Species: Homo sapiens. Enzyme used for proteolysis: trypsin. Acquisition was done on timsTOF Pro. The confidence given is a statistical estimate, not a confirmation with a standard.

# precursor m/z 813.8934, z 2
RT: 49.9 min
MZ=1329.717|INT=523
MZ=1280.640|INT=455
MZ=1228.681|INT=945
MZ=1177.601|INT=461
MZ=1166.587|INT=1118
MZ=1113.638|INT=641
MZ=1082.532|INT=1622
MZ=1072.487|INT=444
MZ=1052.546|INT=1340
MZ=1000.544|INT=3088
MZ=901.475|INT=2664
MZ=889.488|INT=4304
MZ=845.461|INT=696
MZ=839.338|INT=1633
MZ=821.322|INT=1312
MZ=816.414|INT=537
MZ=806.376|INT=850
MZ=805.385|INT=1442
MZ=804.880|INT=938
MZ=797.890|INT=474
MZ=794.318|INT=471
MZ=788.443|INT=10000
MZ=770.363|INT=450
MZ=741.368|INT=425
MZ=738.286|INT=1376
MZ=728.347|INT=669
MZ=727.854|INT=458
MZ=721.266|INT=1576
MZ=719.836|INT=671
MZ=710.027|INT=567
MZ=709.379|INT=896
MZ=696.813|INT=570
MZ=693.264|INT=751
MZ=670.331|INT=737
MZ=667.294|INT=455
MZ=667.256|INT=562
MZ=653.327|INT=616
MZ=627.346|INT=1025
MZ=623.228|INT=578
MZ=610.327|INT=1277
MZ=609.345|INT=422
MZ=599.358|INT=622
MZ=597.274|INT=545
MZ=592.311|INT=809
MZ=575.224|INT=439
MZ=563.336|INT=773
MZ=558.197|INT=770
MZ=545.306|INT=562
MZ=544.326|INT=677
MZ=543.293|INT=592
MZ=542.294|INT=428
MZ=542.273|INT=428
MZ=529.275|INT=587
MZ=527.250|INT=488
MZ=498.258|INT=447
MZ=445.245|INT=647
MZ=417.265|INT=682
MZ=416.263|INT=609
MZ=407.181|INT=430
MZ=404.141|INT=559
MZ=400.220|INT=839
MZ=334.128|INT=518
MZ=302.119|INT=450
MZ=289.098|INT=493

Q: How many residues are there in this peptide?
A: 13 residues.

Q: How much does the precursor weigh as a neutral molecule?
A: Take the m/z, subtract 1.00728, multiply what remains by 2, and you get 1625.772 Da.

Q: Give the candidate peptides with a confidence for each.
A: {"ATC(+71.04)NNYTPQFQLR": 0.99}

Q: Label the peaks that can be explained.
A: y3+ = 416.263, y4+ = 563.336, y6+ = 788.443, y7+ = 889.488, y7++ = 445.245, y8+ = 1052.546, y9+ = 1166.587, y10+ = 1280.640, y11++ = 727.854, b5+ = 575.224, b6+ = 738.286, b7+ = 839.338, b5-NH3+ = 558.197, b6-NH3+ = 721.266, b7-H2O+ = 821.322, p-H2O++ = 804.880, p-NH3++ = 805.385, int(C(+71.04)N) = 289.098

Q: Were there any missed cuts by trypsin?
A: The peptide contains none.

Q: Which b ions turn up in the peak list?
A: b5, b6 and b7.